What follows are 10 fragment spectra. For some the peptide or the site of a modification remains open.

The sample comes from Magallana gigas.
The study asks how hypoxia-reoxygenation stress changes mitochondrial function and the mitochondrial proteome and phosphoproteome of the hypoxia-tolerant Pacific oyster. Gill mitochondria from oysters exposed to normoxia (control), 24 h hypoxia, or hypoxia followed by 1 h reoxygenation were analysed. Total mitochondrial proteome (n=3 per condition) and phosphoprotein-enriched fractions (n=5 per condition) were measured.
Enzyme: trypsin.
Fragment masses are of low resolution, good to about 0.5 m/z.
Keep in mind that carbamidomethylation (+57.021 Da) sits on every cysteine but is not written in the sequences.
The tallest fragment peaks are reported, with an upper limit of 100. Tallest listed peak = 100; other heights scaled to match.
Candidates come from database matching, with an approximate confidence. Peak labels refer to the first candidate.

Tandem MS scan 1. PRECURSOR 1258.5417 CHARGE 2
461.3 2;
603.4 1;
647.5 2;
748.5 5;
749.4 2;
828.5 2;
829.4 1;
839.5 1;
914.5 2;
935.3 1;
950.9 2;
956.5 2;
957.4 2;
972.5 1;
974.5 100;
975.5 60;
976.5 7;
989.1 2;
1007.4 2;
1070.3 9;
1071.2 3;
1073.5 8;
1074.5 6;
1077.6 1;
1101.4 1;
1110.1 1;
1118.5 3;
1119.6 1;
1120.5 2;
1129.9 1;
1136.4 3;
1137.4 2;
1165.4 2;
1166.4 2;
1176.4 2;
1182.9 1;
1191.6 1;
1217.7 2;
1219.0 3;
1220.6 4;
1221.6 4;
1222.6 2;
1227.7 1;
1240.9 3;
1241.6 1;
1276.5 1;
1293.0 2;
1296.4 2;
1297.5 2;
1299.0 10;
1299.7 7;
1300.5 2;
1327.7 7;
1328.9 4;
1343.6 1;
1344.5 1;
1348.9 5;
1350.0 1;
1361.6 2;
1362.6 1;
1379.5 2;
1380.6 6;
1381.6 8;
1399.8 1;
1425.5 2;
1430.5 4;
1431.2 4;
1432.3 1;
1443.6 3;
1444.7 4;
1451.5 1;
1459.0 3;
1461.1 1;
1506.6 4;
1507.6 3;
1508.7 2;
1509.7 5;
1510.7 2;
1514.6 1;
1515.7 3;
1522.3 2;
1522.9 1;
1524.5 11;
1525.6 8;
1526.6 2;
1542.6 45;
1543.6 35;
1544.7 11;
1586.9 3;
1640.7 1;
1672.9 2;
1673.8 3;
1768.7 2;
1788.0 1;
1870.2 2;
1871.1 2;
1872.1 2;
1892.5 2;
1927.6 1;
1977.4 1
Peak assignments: 974.5 y7, 975.5 y7 isotope, 1542.6 b12, 1543.6 b12 isotope, 1524.5 b12-H2O, 1070.3 y16++, 1073.5 y8, 1525.6 b12-H2O isotope, 1074.5 y8 isotope, 1380.6 y10, 1509.7 y11, 748.5 y5, 1220.6 y9, 1443.6 b11, 1118.5 b9-H2O, 1136.4 b9, 1296.4 b10, 957.4 y7-NH3, 647.5 y4, 749.4 y5 isotope, 1768.7 b14, 1137.4 b9 isotope, 1510.7 y11 isotope, 1297.5 b10 isotope, 1119.6 b9-H2O isotope
Top candidate: DYVYSTDYECFVPETWQWK (prob. 0.99)
Calculated mass: 2515.0678 Da
Intensity explained: 64%

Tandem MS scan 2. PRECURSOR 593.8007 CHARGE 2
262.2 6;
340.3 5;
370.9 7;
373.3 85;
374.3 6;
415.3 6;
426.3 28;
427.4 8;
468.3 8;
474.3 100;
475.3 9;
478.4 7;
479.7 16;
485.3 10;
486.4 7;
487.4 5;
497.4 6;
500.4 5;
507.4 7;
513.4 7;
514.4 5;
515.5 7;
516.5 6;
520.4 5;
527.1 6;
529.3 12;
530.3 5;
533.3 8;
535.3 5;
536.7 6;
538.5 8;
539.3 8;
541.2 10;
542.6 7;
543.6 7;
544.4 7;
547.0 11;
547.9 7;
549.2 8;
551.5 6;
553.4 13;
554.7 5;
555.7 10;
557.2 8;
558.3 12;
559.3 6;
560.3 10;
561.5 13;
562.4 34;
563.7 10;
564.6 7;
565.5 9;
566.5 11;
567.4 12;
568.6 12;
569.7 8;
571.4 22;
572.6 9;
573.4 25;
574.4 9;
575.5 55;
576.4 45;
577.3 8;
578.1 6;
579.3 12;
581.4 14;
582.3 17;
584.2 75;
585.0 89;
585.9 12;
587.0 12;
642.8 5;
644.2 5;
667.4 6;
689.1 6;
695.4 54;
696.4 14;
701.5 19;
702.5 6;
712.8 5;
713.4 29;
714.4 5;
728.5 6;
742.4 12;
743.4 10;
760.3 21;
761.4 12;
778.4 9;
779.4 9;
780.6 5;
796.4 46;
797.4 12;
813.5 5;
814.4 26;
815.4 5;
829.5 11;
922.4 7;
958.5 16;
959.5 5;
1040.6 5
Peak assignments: 474.3 y4, 585.0 precursor-H2O++, 373.3 y3, 695.4 b6-H2O, 796.4 b7-H2O, 713.4 b6, 814.4 b7, 573.4 y5, 701.5 y6, 958.5 y8, 529.3 y9++, 829.5 y7, 475.3 y4 isotope, 574.4 y5 isotope, 468.3 b4-H2O, 374.3 y3 isotope, 702.5 y6 isotope, 415.3 y7++, 340.3 b3-H2O, 815.4 b7 isotope, 959.5 y8 isotope, 714.4 b6 isotope
Top candidate: EVEQQVTPEK (prob. 0.99)
Calculated mass: 1185.5877 Da
Intensity explained: 40%

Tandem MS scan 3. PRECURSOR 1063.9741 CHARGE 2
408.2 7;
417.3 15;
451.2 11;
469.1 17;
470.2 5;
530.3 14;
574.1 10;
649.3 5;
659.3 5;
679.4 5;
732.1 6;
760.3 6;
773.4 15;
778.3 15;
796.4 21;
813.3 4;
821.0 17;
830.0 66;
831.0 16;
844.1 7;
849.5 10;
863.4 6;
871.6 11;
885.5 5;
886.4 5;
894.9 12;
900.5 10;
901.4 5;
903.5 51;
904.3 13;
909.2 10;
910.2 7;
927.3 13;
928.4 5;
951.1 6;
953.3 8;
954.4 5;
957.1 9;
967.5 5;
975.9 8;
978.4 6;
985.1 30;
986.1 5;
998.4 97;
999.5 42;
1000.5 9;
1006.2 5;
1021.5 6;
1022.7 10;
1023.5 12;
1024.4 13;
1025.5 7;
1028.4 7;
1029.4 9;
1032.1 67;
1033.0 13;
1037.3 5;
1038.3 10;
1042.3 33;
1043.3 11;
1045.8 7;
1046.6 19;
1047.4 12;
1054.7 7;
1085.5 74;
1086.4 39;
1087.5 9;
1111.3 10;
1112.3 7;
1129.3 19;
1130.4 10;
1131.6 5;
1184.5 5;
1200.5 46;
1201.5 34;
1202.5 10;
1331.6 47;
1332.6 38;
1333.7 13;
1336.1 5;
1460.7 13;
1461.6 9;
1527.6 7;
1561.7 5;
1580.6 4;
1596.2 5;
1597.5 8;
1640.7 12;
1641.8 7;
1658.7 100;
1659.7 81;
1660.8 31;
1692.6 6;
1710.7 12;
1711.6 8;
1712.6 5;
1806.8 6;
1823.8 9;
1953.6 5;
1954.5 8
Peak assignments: 1658.7 y14, 998.4 y8, 1659.7 y14 isotope, 1085.5 y9, 830.0 y14++, 903.5 y15++, 1331.6 y11, 1200.5 y10, 999.5 y8 isotope, 1086.4 y9 isotope, 1332.6 y11 isotope, 1201.5 y10 isotope, 1042.3 b9, 985.1 y16++, 796.4 b7, 1129.3 b10, 469.1 b4, 821.0 y14-H2O++, 773.4 y6, 417.3 y3, 778.3 b7-H2O, 530.3 y4, 1460.7 y12, 1024.4 b9-H2O, 927.3 b8, 1710.7 b15, 1640.7 y14-H2O, 451.2 b4-H2O, 1043.3 b9 isotope, 909.2 b8-H2O, 1111.3 b10-H2O, 1130.4 b10 isotope, 1461.6 y12 isotope, 1823.8 b16, 975.9 y16-H2O++, 1597.5 b14, 1711.6 b15 isotope, 1025.5 b9-H2O isotope, 1641.8 y14-H2O isotope, 1112.3 b10-H2O isotope, 1028.4 y17++, 1806.8 b16-NH3, 1692.6 b15-H2O, 470.2 b4 isotope, 649.3 b6-H2O, 659.3 y5, 901.4 y7, 1561.7 y13, 928.4 b8 isotope, 1580.6 b14-NH3
Top candidate: ASYM[Oxidation]PTEMDSPQNEILER (prob. 0.99)
Calculated mass: 2125.9296 Da
Intensity explained: 70%

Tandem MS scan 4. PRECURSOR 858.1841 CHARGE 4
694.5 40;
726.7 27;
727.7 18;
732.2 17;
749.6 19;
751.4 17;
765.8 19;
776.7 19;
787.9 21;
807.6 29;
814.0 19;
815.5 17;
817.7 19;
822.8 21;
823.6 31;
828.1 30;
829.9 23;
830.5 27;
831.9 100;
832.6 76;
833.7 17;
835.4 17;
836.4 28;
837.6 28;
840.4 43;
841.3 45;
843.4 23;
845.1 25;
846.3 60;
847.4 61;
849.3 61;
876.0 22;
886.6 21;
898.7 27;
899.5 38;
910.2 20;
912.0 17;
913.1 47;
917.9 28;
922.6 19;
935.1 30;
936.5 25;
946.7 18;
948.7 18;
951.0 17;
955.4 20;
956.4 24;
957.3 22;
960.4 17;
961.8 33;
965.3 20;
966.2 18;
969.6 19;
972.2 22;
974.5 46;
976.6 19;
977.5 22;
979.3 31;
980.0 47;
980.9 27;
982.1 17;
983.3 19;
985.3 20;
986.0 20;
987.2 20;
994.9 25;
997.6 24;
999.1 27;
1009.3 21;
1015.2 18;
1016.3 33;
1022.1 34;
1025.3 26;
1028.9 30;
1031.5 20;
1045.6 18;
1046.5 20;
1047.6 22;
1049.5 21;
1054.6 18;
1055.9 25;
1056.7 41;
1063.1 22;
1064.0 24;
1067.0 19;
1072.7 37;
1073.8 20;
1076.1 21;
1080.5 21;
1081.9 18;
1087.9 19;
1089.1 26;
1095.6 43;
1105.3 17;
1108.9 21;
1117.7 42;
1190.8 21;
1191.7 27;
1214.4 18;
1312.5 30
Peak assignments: 1117.7 b22++, 694.5 y6, 1072.7 y20++, 979.3 y18++, 1089.1 b21++, 1025.3 b19++, 936.5 y8, 829.9 b16++ or y15++, 1049.5 y9, 886.6 y16++ or b17++, 951.0 y17++
Top candidate: LLTSEM[Oxidation]GKPLAESVGELNYGAGFLELFAEEAK (prob. 0.90)
Calculated mass: 3428.7061 Da
Intensity explained: 12%

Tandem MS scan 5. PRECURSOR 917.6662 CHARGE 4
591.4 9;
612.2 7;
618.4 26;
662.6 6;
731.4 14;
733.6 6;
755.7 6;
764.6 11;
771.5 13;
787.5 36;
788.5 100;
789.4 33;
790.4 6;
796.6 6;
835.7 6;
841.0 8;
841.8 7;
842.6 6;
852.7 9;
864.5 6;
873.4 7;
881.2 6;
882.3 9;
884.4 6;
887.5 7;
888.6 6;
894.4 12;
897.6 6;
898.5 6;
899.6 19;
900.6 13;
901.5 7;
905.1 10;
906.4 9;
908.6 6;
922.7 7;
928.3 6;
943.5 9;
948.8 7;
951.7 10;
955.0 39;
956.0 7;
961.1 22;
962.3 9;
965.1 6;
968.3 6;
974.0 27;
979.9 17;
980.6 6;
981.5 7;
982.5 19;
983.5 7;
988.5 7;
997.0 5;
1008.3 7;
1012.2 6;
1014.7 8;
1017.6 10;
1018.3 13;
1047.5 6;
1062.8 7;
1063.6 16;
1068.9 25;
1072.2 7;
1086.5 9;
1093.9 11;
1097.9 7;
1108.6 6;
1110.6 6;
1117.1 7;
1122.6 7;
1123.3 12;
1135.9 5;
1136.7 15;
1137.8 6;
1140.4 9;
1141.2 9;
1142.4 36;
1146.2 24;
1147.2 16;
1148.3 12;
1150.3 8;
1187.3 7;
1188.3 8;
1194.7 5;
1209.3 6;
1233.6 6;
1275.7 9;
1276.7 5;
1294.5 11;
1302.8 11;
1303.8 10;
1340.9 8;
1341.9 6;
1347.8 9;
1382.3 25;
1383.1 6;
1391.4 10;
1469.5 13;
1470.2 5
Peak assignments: 788.5 y8, 789.4 y8 isotope, 618.4 y6, 1382.3 b24-H2O++, 1068.9 y29+++, 1146.2 b20++, 961.1 b25+++, 731.4 y7, 1469.5 b26++, 771.5 y8-NH3, 764.6 b20+++, 1017.6 b27+++, 1391.4 b24++, 887.5 y9, 988.5 y10, 1194.7 b21++
Top candidate: DEGYYNVELDGHTDPNKDIDPYETVGINNSAGR (prob. 0.90)
Calculated mass: 3666.6346 Da
Intensity explained: 30%
Protein: protein-tyrosine-phosphatase (CGI_10007013, K1QU94)

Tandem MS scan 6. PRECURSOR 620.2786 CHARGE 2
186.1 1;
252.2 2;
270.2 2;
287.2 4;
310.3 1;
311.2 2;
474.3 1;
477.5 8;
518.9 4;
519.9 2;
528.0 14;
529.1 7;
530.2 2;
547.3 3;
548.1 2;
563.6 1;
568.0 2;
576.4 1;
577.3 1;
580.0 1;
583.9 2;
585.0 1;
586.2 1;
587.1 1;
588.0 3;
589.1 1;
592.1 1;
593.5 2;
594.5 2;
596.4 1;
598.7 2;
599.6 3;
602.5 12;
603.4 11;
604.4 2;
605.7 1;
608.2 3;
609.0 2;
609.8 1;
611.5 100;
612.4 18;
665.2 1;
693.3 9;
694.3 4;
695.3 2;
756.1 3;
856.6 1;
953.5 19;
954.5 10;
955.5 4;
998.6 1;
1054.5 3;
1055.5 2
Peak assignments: 611.5 precursor-H2O++, 953.5 y8, 528.0 y9++, 954.5 y8 isotope, 693.3 y6, 477.5 y8++, 287.2 b3, 694.3 y6 isotope, 518.9 y9-H2O++, 547.3 b5, 1054.5 y9, 1055.5 y9 isotope, 548.1 b5 isotope
Top candidate: GQTPYPGMM[Oxidation]NK (prob. 0.50); alternatively GQTPYPGM[Oxidation]MNK (prob. 0.45)
These differ only in where the modification sits.

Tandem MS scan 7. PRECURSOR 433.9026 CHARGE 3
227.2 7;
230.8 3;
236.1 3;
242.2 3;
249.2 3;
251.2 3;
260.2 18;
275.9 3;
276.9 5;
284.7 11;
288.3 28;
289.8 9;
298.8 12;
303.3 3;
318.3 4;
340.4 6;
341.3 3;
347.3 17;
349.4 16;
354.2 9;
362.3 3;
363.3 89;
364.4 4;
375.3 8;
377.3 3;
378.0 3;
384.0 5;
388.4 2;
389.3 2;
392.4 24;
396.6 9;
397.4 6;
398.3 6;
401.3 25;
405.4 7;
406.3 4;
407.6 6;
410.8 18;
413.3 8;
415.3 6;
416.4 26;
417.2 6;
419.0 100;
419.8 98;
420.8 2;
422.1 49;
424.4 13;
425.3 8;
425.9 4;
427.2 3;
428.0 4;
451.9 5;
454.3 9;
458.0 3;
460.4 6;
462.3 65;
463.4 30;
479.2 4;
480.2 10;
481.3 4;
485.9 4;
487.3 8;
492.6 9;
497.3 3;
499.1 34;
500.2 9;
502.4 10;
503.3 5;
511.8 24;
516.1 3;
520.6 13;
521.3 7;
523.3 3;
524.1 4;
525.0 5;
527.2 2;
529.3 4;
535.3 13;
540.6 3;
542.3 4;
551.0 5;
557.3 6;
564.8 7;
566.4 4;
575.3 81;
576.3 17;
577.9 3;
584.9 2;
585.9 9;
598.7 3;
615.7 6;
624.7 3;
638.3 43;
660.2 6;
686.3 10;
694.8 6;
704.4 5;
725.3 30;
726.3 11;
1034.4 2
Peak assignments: 363.3 b6++, 575.3 y5, 462.3 y4, 499.1 b4, 725.3 b6, 288.3 y5++, 401.3 y7++, 511.8 b9-H2O++, 392.4 y7-H2O++, 410.8 b7-H2O++, 260.2 y2, 576.3 y5 isotope, 520.6 b9++, 298.8 b5++, 726.3 b6 isotope, 686.3 y6-H2O, 500.2 b4 isotope, 354.2 b6-H2O++, 454.3 b8-H2O++, 289.8 b5-H2O++, 396.6 y10+++, 375.3 y3, 398.3 b3, 704.4 y6, 242.2 y2-H2O, 251.2 b2
Top candidate: IHFTPELSDLK (prob. 0.99)
Calculated mass: 1298.6871 Da
Intensity explained: 45%

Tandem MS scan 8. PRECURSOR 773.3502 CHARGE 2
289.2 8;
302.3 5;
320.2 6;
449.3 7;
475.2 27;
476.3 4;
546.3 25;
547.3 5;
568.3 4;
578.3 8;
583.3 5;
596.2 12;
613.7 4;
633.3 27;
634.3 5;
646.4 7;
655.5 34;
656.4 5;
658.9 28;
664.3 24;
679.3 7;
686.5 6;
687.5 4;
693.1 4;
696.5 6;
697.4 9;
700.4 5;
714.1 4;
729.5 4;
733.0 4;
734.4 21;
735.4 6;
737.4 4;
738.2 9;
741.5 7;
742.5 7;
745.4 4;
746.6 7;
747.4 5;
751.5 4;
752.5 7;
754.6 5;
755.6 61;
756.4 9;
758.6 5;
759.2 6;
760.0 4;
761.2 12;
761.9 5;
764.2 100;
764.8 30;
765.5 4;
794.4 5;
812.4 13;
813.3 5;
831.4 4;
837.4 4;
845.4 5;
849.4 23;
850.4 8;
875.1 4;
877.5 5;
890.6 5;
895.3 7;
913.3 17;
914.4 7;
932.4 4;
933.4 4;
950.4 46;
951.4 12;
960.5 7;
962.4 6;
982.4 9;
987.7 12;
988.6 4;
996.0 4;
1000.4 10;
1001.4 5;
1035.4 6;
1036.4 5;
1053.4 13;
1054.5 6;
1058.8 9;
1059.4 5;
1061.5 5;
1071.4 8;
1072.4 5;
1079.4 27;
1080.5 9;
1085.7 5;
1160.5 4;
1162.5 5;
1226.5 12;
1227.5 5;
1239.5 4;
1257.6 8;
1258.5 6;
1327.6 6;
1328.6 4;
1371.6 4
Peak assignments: 764.2 precursor-H2O++, 950.4 y8, 655.5 y11-H2O++, 1079.4 y9, 633.3 y5, 475.2 y3, 546.3 y4, 664.3 y11++, 849.4 y7, 734.4 y6, 913.3 b8, 812.4 b7, 1053.4 b10-H2O, 1226.5 y10, 951.4 y8 isotope, 596.2 b5, 1000.4 b9, 1080.5 y9 isotope, 738.2 y12++, 697.4 b6, 982.4 b9-H2O, 1257.6 b11, 850.4 y7 isotope, 578.3 b5-H2O, 289.2 y2, 1071.4 b10, 895.3 b8-H2O, 679.3 b6-H2O, 449.3 b4-H2O, 914.4 b8 isotope, 1054.5 b10-H2O isotope, 320.2 b3, 1327.6 y11, 735.4 y6 isotope, 1258.5 b11 isotope, 1061.5 y9-H2O, 813.3 b7 isotope, 634.3 y5 isotope, 794.4 b7-H2O, 1072.4 b10 isotope, 547.3 y4 isotope, 1001.4 b9 isotope, 1227.5 y10 isotope, 831.4 y7-H2O, 932.4 y8-H2O, 1239.5 b11-H2O, 476.3 y3 isotope, 1371.6 b12, 1328.6 y11 isotope, 568.3 a5
Top candidate: AFTFETDTSAWNR (prob. 0.99)
Calculated mass: 1544.6896 Da
Intensity explained: 63%
Protein: Glutamate receptor-interacting protein 1 (CGI_10026499, K1S0N3)

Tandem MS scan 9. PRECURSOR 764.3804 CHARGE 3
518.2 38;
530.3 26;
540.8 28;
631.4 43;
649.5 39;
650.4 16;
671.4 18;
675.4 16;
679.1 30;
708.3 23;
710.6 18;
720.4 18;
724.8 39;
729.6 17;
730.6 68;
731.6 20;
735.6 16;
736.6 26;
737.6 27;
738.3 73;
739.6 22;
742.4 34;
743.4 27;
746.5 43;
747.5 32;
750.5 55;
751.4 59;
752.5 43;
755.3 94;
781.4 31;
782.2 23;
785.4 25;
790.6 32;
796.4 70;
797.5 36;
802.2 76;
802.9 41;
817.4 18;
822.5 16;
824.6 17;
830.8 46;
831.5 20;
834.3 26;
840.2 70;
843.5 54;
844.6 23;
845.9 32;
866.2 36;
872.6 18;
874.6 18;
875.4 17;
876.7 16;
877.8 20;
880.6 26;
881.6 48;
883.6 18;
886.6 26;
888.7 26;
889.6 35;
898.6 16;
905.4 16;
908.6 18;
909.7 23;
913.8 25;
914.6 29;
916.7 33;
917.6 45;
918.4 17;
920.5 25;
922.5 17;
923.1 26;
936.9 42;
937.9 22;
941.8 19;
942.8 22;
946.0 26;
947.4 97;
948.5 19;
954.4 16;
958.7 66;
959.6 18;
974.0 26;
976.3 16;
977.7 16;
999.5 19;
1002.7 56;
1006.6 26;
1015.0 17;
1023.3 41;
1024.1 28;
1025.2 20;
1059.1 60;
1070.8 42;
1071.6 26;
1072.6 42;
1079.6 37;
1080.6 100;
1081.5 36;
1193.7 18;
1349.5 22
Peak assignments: 730.6 y6, 1059.1 b19++, 1002.7 b18++, 843.5 y7, 881.6 b16++, 830.8 b15++, 631.4 y5, 724.8 b13++, 889.6 y15++, 781.4 b14++, 530.3 y4, 946.0 b17++, 844.6 y7 isotope, 1349.5 b12, 942.8 y8, 731.6 y6 isotope, 675.4 b12++
Top candidate: TGQINFGEEEDEVIVTEILR (prob. 0.90)
Calculated mass: 2290.1329 Da
Intensity explained: 20%

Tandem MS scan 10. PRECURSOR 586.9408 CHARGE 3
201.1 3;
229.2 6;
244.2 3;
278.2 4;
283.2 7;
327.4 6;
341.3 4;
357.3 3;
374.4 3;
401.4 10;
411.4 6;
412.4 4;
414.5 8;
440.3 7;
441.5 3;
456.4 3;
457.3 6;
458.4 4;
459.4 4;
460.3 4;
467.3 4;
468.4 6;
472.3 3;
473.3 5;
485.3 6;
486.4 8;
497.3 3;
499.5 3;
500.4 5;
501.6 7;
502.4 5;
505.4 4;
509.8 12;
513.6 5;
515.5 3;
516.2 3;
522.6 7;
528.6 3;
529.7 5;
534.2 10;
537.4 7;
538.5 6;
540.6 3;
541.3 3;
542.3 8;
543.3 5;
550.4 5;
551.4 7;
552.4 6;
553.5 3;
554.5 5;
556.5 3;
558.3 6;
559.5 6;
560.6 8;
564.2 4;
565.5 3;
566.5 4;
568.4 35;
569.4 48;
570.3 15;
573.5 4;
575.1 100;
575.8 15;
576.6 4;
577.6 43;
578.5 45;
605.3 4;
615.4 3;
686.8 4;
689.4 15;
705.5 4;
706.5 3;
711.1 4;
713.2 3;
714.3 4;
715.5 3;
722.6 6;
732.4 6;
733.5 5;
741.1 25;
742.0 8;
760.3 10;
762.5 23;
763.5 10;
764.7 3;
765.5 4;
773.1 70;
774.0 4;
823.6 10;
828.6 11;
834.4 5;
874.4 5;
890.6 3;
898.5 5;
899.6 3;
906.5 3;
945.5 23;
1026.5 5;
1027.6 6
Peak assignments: 773.1 y13++, 577.6 b10++, 741.1 b13-H2O++, 509.8 y13-H2O+++, 823.6 y14++, 1026.5 b9, 605.3 y5
Top candidate: LTTACHDNLQQDTNK (prob. 0.98)
Calculated mass: 1757.8003 Da
Intensity explained: 19%